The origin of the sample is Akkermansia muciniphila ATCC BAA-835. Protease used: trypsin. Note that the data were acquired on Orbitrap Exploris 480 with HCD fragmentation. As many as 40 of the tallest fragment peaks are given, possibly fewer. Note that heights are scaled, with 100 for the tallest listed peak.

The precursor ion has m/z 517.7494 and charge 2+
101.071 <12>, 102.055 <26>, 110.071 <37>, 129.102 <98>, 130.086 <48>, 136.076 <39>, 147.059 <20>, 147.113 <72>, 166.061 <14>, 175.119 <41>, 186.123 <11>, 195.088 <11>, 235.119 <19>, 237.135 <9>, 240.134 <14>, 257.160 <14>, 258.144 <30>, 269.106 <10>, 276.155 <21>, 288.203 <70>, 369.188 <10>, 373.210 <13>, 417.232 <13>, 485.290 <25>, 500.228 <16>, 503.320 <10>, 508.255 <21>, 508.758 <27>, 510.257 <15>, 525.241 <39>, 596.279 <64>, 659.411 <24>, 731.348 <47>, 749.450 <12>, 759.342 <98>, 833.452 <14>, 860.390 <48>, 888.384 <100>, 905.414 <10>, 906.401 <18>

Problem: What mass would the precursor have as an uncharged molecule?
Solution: 1033.484 Da [(m/z − 1.00728) × 2].

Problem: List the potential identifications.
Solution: (pyro)-QAARDAYEK (prob. 99%)

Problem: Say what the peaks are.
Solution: 101.071 -> immonium Q | 102.055 -> immonium E | 129.102 -> y1-H2O+ | 130.086 -> y1-NH3+ | 136.076 -> immonium Y | 147.113 -> y1+ | 258.144 -> y2-H2O+ | 276.155 -> y2+ | 510.257 -> y4+ | 525.241 -> b5+ | 596.279 -> b6+ | 731.348 -> a7+ | 759.342 -> b7+ | 860.390 -> a8+ | 888.384 -> b8+

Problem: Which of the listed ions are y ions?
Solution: y1, y2 and y4.